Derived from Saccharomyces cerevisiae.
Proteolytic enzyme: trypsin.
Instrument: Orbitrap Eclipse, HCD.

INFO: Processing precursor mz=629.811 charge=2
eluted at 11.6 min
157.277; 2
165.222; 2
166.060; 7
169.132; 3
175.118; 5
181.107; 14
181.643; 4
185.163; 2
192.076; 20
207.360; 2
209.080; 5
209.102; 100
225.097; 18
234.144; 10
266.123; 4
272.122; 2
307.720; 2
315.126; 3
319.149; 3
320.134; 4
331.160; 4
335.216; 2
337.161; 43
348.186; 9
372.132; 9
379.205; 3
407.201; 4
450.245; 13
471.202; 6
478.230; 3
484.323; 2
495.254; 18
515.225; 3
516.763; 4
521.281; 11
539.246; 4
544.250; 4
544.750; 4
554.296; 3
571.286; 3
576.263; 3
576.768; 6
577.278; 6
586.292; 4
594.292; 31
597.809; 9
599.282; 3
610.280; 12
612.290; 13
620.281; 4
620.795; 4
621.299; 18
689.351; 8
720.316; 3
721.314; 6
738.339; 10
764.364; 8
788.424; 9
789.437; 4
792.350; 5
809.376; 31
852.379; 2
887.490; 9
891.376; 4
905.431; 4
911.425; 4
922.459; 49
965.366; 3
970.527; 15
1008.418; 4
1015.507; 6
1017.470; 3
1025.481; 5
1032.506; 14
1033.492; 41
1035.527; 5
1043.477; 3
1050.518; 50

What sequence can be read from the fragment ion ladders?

Precursor m/z 629.811, charge 2+, neutral mass 1257.607 Da.

In the y series, reading runs from the C-terminus and begins at water plus a proton (19.018):
y2 234.144: +215.126 = possibly K + S
y3 348.186: +114.042 = N
y4 495.254: +147.068 = F
y5 610.280: +115.026 = D
y6 738.339: +128.059 = Q
y7 809.376: +71.037 = A
y8 922.459: +113.083 = L/I
y9 1050.518: +128.059 = Q
Difference between MH+ and the last y ion: 208.10 = possibly A + H

b ladder as read from the N-terminus, with a proton (1.007) as the base:
b2 209.102: +208.095 = possibly A + H
b3 337.161: +128.059 = Q
b4 450.245: +113.084 = L/I
b5 521.281: +71.036 = A
b7 764.364: +243.083 = possibly D + Q, or E + N, or G + W
b8 911.425: +147.061 = F
b9 1025.481: +114.056 = N
From the last b ion to the whole peptide (MH+, less water): 215.12 = possibly K + S

Combined: {208.095}QLAQDFN{215.126}. These steps give only the mass of each gap. L stands for leucine or isoleucine, which have the same mass.

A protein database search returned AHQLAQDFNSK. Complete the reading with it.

Gap 208.095 -> AH (208.096)
Gap 215.126 -> SK (215.127)
The whole peptide comes to 1257.610 Da, against 1257.607 measured.

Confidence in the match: 0.99
Annotated peaks: 181.107: a2, 209.102: b2, 234.144: y2, 266.123: int. HQ, 315.126: int. AQD, 319.149: b3-H2O, 320.134: b3-NH3, 331.160: y3-NH3, 337.161: b3, 348.186: y3, 379.205: int. HQL, 450.245: b4, 478.230: y4-NH3, 495.254: y4, 521.281: b5, 594.292: y10^2+, 610.280: y5, 621.299: parent-NH3^2+, 721.314: y6-NH3, 738.339: y6, 764.364: b7, 792.350: y7-NH3, 809.376: y7, 905.431: y8-NH3, 911.425: b8, 922.459: y8, 1025.481: b9, 1032.506: y9-H2O, 1033.492: y9-NH3, 1050.518: y9